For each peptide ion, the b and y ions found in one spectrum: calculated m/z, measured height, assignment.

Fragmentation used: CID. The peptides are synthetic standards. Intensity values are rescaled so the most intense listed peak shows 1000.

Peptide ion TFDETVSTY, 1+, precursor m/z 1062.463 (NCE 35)
• 364.15:102 "b3"
• 370.16:14 "y3"
• 469.23:23 "y4"
• 493.19:134 "b4"
• 570.28:69 "y5"
• 594.24:177 "b5"
• 693.31:1000 "b6"
• 699.32:59 "y6"
• 780.34:246 "b7"
• 814.35:42 "y7"
• 881.39:565 "b8"
• 961.41:1 "y8"

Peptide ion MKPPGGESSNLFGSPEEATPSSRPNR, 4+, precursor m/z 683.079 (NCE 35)
• 227.63:3 "b4^2"
• 239.46:1 "y6^3"
• 256.14:3 "b5^2"
• 260.14:32 "b2"
• 289.16:5 "y2"
• 305.50:2 "y8^3"
• 315.18:2 "y5^2"
• 329.18:4 "y9^3"
• 349.17:2 "b7^2"
• 357.20:7 "b3"
• 358.69:1 "y6^2"
• 372.19:4 "y10^3"
• 386.21:6 "y3"
• 407.22:14 "y7^2"
• 415.21:1 "y11^3"
• 436.20:9 "b9^2"
• 447.56:312 "y12^3"
• 454.25:9 "b4"
• 457.74:11 "y8^2"
• 476.57:36 "y13^3"
• 493.22:53 "b10^2"
• 493.26:53 "y9^2"
• 495.57:6 "y14^3"
• 511.27:8 "b5"
• 542.32:15 "y4"
• 544.60:70 "y15^3"
• 549.77:59 "b11^2"
• 557.78:66 "y10^2"
• 568.29:18 "b6"
• 582.29:16 "y16^3"
• 620.31:21 "y17^3"
• 622.30:65 "y11^2"
• 623.30:62 "b12^2"
• 629.35:14 "y5"
• 649.32:12 "y18^3"
• 651.81:22 "b13^2"
• 695.33:31 "b14^2"
• 697.33:14 "b7"
• 714.35:154 "y13^2"
• 716.38:2 "y6"
• 721.34:8 "y20^3"
• 740.35:4 "y21^3"
• 742.86:1000 "y14^2"
• 743.85:164 "b15^2"
• 759.36:8 "y22^3"
• 782.03:1 "b23^3"
• 784.37:11 "b8"
• 791.71:12 "y23^3"
• 808.37:37 "b16^2"
• 813.43:4 "y7"
• 814.38:10 "b24^3"
• 816.39:754 "y15^2"
• 852.40:9 "b25^3"
• 866.76:8 "y25^3"
• 871.40:20 "b9"
• 872.90:126 "b17^2"
• 872.93:126 "y16^2"
• 908.41:3 "b18^2"
• 914.48:3 "y8"
• 929.96:23 "y17^2"
• 958.94:4 "b19^2"
• 973.47:8 "y18^2"
• 985.44:24 "b10"
• 985.52:24 "y9"
• 1007.46:5 "b20^2"
• 1016.99:5 "y19^2"
• 1081.51:17 "y20^2"
• 1094.50:1 "b22^2"
• 1098.52:58 "b11"
• 1114.56:12 "y10"
• 1138.53:3 "y22^2"
• 1172.55:2 "b23^2"
• 1243.60:6 "y11"
• 1245.59:15 "b12"
• 1302.61:6 "b13"
• 1340.66:1 "y12"
• 1389.65:28 "b14"

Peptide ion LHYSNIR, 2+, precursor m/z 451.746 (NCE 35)
• 175.12:466 "y1"
• 245.14:16 "y4^2"
• 251.13:518 "b4^2"
• 251.15:518 "b2"
• 288.20:77 "y2"
• 308.15:14 "b5^2"
• 364.69:81 "b6^2"
• 395.20:726 "y6^2"
• 402.25:570 "y3"
• 414.21:229 "b3"
• 489.28:356 "y4"
• 501.25:211 "b4"
• 615.29:66 "b5"
• 652.34:1000 "y5"
• 728.37:170 "b6"
• 789.40:88 "y6"

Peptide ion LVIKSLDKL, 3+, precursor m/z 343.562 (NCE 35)
• 132.10:9 "y1"
• 188.12:1 "y3^2"
• 213.16:353 "b2"
• 227.67:6 "b4^2"
• 244.66:8 "y4^2"
• 260.20:26 "y2"
• 271.19:4 "b5^2"
• 288.17:22 "y5^2"
• 326.24:14 "b3"
• 327.73:23 "b6^2"
• 352.22:56 "y6^2"
• 375.22:34 "y3"
• 408.76:773 "y7^2"
• 449.29:40 "b8^2"
• 454.34:8 "b4"
• 458.30:1000 "y8^2"
• 488.31:13 "y4"
• 541.37:2 "b5"
• 575.34:131 "y5"
• 654.45:1 "b6"
• 703.43:26 "y6"
• 769.48:1 "b7"
• 816.52:1 "y7"

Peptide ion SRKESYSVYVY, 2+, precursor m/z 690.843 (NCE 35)
• 244.14:16 "b2"
• 281.15:74 "y2"
• 294.66:1 "b5^2"
• 372.24:22 "b3"
• 376.19:16 "b6^2"
• 419.71:34 "b7^2"
• 444.21:51 "y3"
• 469.24:144 "b8^2"
• 501.28:126 "b4"
• 543.28:18 "y4"
• 550.77:508 "b9^2"
• 569.28:20 "y9^2"
• 588.31:41 "b5"
• 600.31:1000 "b10^2"
• 630.31:8 "y5"
• 647.33:2 "y10^2"
• 751.37:146 "b6"
• 793.38:7 "y6"
• 838.41:53 "b7"
• 880.41:5 "y7"
• 937.47:413 "b8"
• 1009.45:1 "y8"
• 1100.54:218 "b9"
• 1137.55:5 "y9"
• 1199.61:28 "b10"

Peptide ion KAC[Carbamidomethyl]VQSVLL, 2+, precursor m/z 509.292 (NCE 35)
• 200.14:6 "b2"
• 230.12:5 "b4^2"
• 245.19:232 "y2"
• 294.15:1 "b5^2"
• 337.67:3 "b6^2"
• 344.25:29 "y3"
• 360.17:17 "b3"
• 387.20:208 "b7^2"
• 431.29:53 "y4"
• 443.74:1000 "b8^2"
• 459.24:72 "b4"
• 559.34:38 "y5"
• 587.30:62 "b5"
• 658.41:24 "y6"
• 674.33:69 "b6"
• 773.40:525 "b7"
• 818.44:9 "y7"
• 886.48:277 "b8"
• 889.48:2 "y8"

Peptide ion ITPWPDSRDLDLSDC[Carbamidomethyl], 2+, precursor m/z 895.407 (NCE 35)
• 294.08:13 "y2"
• 312.19:1 "b3"
• 381.11:24 "y3"
• 477.25:1 "b8^2"
• 494.19:23 "y4"
• 497.22:4 "y8^2"
• 498.27:15 "b4"
• 591.30:2 "b10^2"
• 595.32:1 "b5"
• 598.25:4 "y10^2"
• 609.22:12 "y5"
• 646.77:23 "y11^2"
• 648.81:2 "b11^2"
• 705.36:9 "b12^2"
• 710.35:6 "b6"
• 722.30:10 "y6"
• 739.81:15 "y12^2"
• 748.87:4 "b13^2"
• 788.34:1000 "y13^2"
• 797.38:11 "b7"
• 806.39:47 "b14^2"
• 837.33:4 "y7"
• 838.86:60 "y14^2"
• 953.48:6 "b8"
• 993.43:5 "y8"
• 1068.51:8 "b9"
• 1080.46:57 "y9"
• 1181.59:21 "b10"
• 1195.49:25 "y10"
• 1292.54:238 "y11"
• 1296.62:28 "b11"
• 1409.71:45 "b12"
• 1478.62:12 "y12"
• 1496.74:15 "b13"
• 1575.67:27 "y13"
• 1611.76:6 "b14"
• 1676.72:1 "y14"

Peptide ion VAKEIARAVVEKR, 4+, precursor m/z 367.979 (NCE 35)
• 150.11:1 "b3^2"
• 152.11:5 "y2^2"
• 171.11:47 "b2"
• 175.12:38 "y1"
• 177.78:1 "y4^3"
• 214.63:1 "b4^2"
• 216.63:3 "y3^2"
• 234.48:1 "y6^3"
• 266.17:9 "y4^2"
• 271.17:7 "b5^2"
• 286.52:6 "y7^3"
• 299.21:5 "b3"
• 303.21:85 "y2"
• 306.69:1 "b6^2"
• 310.19:3 "y8^3"
• 313.53:5 "b9^3"
• 315.70:1 "y5^2"
• 346.55:2 "b10^3"
• 347.89:96 "y9^3"
• 351.22:3 "y6^2"
• 384.74:1 "b7^2"
• 390.90:30 "y10^3"
• 420.26:27 "b8^2"
• 428.25:354 "b4"
• 432.26:49 "y3"
• 432.27:49 "b12^3"
• 433.60:775 "y11^3"
• 457.28:1000 "y12^3"
• 464.79:29 "y8^2"
• 469.79:91 "b9^2"
• 519.33:30 "b10^2"
• 521.33:80 "y9^2"
• 531.32:20 "y4"
• 541.33:3 "b5"
• 583.85:9 "b11^2"
• 585.85:272 "y10^2"
• 612.37:2 "b6"
• 630.39:2 "y5"
• 649.90:5 "y11^2"
• 685.42:1 "y12^2"
• 701.43:3 "y6"
• 768.47:6 "b7"
• 839.51:2 "b8"
• 938.58:1 "b9"

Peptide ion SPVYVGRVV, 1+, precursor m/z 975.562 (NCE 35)
• 284.16:43 "b3"
• 373.26:13 "y3"
• 430.28:50 "y4"
• 447.22:210 "b4"
• 529.35:60 "y5"
• 546.29:234 "b5"
• 603.31:45 "b6"
• 692.41:135 "y6"
• 759.41:1000 "b7"
• 791.48:72 "y7"
• 858.48:379 "b8"
• 888.53:59 "y8"

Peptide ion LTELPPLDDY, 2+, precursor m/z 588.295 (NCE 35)
• 182.08:459 "y1"
• 215.14:33 "b2"
• 297.11:49 "y2"
• 344.18:134 "b3"
• 412.14:121 "y3"
• 457.27:427 "b4"
• 525.22:507 "y4"
• 554.32:141 "b5"
• 622.27:70 "y5"
• 651.37:91 "b6"
• 719.32:1000 "y6"
• 764.46:240 "b7"
• 832.41:20 "y7"
• 879.48:59 "b8"
• 961.45:10 "y8"
• 994.51:218 "b9"

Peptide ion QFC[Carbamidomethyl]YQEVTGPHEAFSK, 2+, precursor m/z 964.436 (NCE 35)
• 276.13:10 "b2"
• 381.21:146 "y3"
• 436.16:84 "b3"
• 452.25:229 "y4"
• 487.24:49 "y9^2"
• 581.29:157 "y5"
• 599.23:92 "b4"
• 601.30:57 "y11^2"
• 665.33:56 "y12^2"
• 674.29:26 "b11^2"
• 718.35:71 "y6"
• 727.29:81 "b5"
• 738.81:17 "b12^2"
• 746.86:143 "y13^2"
• 774.33:32 "b13^2"
• 815.40:288 "y7"
• 826.87:214 "y14^2"
• 847.87:38 "b14^2"
• 856.33:202 "b6"
• 872.43:1000 "y8"
• 900.41:377 "y15^2"
• 973.47:717 "y9"
• 1056.45:113 "b8"
• 1072.54:474 "y10"
• 1113.47:33 "b9"
• 1201.58:266 "y11"
• 1210.52:33 "b10"
• 1329.64:164 "y12"
• 1347.58:35 "b11"
• 1476.62:114 "b12"
• 1492.71:142 "y13"
• 1547.66:46 "b13"
• 1652.74:57 "y14"
• 1694.73:31 "b14"

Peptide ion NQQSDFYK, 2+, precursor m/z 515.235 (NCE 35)
• 147.11:12 "y1"
• 243.11:293 "b2"
• 310.18:109 "y2"
• 330.16:2 "y5^2"
• 371.17:98 "b3"
• 457.24:134 "y3"
• 458.20:223 "b4"
• 458.21:223 "y7^2"
• 572.27:125 "y4"
• 573.23:87 "b5"
• 659.30:478 "y5"
• 720.29:30 "b6"
• 787.36:1000 "y6"
• 883.36:50 "b7"
• 915.42:14 "y7"